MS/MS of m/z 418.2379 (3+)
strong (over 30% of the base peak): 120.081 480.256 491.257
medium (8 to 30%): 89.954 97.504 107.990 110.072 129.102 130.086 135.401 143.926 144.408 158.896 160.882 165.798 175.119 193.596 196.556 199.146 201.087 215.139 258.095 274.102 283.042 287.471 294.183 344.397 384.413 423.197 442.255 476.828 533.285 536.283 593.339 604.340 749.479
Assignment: HGDLLILNTTR (near certain)
Calculated monoisotopic mass: 1251.6935 Da | Error: -1.3 ppm | Matched intensity: 21% | Backbone bonds with an ion: 5 of 10 | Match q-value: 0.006 | Organism: Sparus aurata | Residues whose order the peaks leave open: H1-L4, N8-T10
Annotated peaks:
imm(H)	110.072
y1	175.119
b4	423.197
y4	491.257
b5	536.283
y5	604.340

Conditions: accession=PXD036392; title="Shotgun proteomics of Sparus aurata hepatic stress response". This one is from Sparus aurata. Experimental condition: material: liver; trial: overcrowding; time: 54 days. Enzyme used for proteolysis: trypsin. Spectra were acquired on Q Exactive.